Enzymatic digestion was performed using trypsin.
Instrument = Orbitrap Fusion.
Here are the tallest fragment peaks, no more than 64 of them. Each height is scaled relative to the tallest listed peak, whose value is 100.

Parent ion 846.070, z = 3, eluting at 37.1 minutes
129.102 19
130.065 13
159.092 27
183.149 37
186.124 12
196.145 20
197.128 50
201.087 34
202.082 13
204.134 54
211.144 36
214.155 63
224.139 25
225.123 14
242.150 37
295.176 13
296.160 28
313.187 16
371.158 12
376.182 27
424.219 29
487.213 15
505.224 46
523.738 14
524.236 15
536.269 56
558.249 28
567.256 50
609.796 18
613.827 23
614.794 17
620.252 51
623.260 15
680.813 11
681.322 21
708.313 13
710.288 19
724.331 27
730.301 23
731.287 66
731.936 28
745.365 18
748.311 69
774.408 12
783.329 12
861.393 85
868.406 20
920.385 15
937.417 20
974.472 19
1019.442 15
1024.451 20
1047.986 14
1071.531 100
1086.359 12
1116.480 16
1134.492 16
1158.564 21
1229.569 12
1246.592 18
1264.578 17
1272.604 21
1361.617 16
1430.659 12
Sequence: QLAEPSHWDSLNSPLIQDEGDGK (prob. 99%)
PTMs: none | Formula: C109H166N30O40 | Share of listed intensity explained: 75% | Measured neutral mass: 2535.188 Da | Order taken from the database: Q1-L2, P5-L11, G20-D21, G22-K23
Peaks accounted for:
- y10, 1071.531
- y8, 861.393
- y7, 748.311
- y7-NH3, 731.287
- a2, 214.155
- y10²⁺, 536.269
- y2, 204.134
- y6, 620.252
- b10-H2O²⁺, 567.256
- y5, 505.224
- int(PL-CO), 183.149
- b2, 242.150
- int(PL), 211.144
- int(AE), 201.087
- b4-H2O, 424.219
- b3-NH3, 296.160
- imm W, 159.092
- y4, 376.182
- b13-H2O²⁺, 724.331
- b2-H2O, 224.139
- y7-H2O, 730.301
- y11, 1158.564
- y12, 1272.604
- y1-H2O, 129.102
- int(PSHWDS), 710.288
- y9, 974.472
- b7-H2O, 745.365
- b11-H2O, 1246.592
- b10-NH3, 1134.492
- b12-NH3, 1361.617
- b3, 313.187
- b9-H2O²⁺ M+1, 524.236
- y5-H2O, 487.213
- int(PSHWD), 623.260
- b9-H2O²⁺, 523.738
- y19²⁺, 1047.986
- b2-NH3, 225.123
- b3-H2O, 295.176
- int(NS), 202.082
- y2-H2O, 186.124
- b12-H2O²⁺, 680.813